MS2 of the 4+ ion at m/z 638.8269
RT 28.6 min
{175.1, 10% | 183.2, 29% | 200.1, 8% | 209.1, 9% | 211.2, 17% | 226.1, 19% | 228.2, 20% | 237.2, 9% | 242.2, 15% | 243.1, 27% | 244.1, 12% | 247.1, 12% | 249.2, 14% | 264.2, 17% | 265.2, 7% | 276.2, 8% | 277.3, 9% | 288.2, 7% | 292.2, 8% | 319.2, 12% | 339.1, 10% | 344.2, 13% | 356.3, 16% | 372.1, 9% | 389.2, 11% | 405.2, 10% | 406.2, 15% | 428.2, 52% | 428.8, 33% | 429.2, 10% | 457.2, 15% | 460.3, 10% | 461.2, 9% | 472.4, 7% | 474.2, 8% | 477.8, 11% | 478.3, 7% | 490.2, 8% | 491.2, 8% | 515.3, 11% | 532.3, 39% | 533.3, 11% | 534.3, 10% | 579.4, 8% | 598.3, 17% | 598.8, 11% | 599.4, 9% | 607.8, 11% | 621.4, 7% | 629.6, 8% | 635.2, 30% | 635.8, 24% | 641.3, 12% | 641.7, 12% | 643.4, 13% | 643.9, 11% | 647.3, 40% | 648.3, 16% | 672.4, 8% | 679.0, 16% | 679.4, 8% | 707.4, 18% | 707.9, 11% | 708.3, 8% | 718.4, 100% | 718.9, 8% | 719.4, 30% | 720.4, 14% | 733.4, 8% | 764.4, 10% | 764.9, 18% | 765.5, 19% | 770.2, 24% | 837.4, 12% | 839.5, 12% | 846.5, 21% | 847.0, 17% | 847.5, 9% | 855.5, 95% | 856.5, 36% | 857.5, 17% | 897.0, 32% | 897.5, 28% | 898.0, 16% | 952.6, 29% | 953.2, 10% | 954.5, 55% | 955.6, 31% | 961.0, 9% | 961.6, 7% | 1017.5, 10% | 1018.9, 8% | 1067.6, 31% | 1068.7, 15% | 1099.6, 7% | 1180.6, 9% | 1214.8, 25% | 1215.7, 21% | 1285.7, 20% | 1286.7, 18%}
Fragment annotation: 718.4 is y7 | 855.5 is y8 | 954.5 is y9 | 428.2 is y8^2 | 647.3 is y6 | 532.3 is y5 | 856.5 is y8 isotope | 897.0 is y16^2 | 1067.6 is y10 | 955.6 is y9 isotope | 1214.8 is y11 | 846.5 is y15^2 | 1215.7 is y11 isotope | 228.2 is b2 | 1285.7 is y12 | 1286.7 is y12 isotope | 707.4 is y13^2 | 764.9 is y14^2 | 211.2 is b2-NH3 | 356.3 is b3 | 648.3 is y6 isotope | 1068.7 is y10 isotope | 643.4 is y12^2 | 319.2 is y3 | 607.8 is y11^2 | 515.3 is y5-NH3 | 477.8 is y9^2 | 533.3 is y5 isotope | 175.1 is y1 | 1017.5 is y18^2 | 961.0 is y17^2 | 1180.6 is b21-H2O^2 | 200.1 is a2 | 733.4 is y19^3
Proposed peptide: LNQYLQTYDKAFIVHADNVGSR (confident, 99%)
PTMs: none
Formula: C114H174N32O35
Calculated monoisotopic mass: 2551.2819 Da
Error: -1.3 ppm
Share of listed intensity explained: 50%
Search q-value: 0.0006
Species: Chlamydomonas reinhardtii
Precursor neutral mass: 2551.278 Da
Order not fixed by the main ion series: L1-N2, N18-V19, G20-S21

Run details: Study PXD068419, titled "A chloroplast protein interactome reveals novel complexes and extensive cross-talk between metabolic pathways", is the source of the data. The sample was sourced from Chlamydomonas reinhardtii. Experimental condition: material: cells; genotype: expressing Venus-3xFLAG-tagged chloroplast protein; treatment: anti-FLAG affinity purification; medium: TP medium, air bubbling, 150 umol photons m-2 s-1 light; extract: FLAG pull-down eluate, in-gel tryptic digest. Proteolytic enzyme: trypsin. Instrument = Orbitrap Fusion Lumos. Expect fragment mass errors of up to 0.5 m/z.